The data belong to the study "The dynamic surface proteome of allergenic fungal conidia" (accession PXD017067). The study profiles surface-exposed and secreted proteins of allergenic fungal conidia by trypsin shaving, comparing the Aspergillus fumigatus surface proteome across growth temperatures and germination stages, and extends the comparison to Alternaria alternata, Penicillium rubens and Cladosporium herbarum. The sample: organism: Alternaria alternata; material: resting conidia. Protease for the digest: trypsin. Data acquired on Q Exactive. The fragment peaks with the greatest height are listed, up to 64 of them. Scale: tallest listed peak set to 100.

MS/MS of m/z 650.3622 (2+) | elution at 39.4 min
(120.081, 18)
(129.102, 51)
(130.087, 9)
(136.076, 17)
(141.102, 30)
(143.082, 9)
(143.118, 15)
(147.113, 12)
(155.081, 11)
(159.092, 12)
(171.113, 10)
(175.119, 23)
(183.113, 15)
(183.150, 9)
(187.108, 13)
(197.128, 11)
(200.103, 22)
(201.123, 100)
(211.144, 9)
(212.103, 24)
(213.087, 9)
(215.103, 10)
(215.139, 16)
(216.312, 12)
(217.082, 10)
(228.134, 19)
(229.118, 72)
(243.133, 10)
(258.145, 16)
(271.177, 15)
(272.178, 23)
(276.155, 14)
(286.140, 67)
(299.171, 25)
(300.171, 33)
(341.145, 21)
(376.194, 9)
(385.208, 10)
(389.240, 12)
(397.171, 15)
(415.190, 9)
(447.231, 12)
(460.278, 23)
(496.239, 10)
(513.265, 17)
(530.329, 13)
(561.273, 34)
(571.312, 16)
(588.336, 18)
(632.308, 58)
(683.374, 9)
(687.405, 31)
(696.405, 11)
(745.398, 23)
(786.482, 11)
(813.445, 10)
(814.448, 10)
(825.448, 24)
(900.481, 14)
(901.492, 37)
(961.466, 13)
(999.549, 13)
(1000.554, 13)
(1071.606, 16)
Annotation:
- y1-H2O, 129.102
- y1-NH3, 130.087
- y1, 147.113
- a2, 201.123
- b2, 229.118
- a3, 258.145
- y2, 276.155
- b3, 286.140
- int(VQA), 299.171
- int(GLDV), 385.208
- y3, 389.240
- y4, 460.278
- b5-H2O, 496.239
- y5-NH3, 571.312
- y5, 588.336
- y6, 687.405
- y8, 901.492
- y10, 1071.606
Possible peptides:
1. VEGLDVVQAIEK: very high
Calculated monoisotopic mass: 1298.7082 Da; Precursor mass error: +1.3 ppm; Explained intensity: 42%; Cleavages seen: 9 of 11; Protein match: Peptidyl-prolyl cis-trans isomerase (AA0117_g1299, A0A177DYN7); Position in protein: 140-151